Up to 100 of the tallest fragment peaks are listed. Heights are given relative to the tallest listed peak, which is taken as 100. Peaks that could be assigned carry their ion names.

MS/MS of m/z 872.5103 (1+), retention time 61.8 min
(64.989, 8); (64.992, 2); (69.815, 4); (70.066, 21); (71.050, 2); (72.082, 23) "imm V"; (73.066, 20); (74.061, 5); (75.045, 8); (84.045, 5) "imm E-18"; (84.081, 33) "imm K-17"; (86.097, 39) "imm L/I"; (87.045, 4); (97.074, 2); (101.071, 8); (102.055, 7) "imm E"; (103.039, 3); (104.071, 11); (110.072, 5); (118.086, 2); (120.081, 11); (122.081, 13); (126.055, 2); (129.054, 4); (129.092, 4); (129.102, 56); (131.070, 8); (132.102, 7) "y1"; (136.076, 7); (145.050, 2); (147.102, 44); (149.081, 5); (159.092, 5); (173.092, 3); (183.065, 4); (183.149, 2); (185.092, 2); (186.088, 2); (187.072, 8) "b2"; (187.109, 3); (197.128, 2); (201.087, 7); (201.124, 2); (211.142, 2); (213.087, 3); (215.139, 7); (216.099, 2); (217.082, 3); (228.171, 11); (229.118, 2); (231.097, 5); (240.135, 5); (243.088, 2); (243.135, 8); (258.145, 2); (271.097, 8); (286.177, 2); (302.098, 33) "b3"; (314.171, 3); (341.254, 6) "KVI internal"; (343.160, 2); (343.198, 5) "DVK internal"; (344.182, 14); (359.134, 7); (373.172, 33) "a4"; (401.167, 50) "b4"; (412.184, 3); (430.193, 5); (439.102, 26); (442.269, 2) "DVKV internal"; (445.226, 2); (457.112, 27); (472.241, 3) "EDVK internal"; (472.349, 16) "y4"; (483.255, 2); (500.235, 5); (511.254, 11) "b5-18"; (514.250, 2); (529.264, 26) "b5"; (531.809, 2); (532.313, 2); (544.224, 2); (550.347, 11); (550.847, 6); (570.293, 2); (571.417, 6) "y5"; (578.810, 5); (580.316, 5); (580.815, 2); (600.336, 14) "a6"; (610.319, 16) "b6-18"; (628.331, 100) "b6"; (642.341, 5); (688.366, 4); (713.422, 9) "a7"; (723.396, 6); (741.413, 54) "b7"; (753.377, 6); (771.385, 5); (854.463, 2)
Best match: GEDVKVIL
Estimated confidence: confident
Runners-up: nothing close
Modified residues: none | Chemical formula: C39H69N9O13 | Calculated monoisotopic mass: 871.5015 Da | Precursor mass error: +1.8 ppm | Intensity explained: 49% | Protein match: Lamin-B1 (LMNB1, P20700) | Residues: 524-531 | Taxon: Homo sapiens | Stretches of unproven order: G1-E2

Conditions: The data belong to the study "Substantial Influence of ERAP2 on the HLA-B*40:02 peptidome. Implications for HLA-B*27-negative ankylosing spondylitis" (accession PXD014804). The sample was obtained from Homo sapiens. Experimental condition: strain: HMy2.C1R transfected with HLA-B*40:02; material: B lymphoblastoid cells; extract: HLA class I-bound peptides (W6/32 immunoaffinity, acid elution). Measurement was carried out with no protease digestion. Note that the data were acquired on Q Exactive with HCD fragmentation.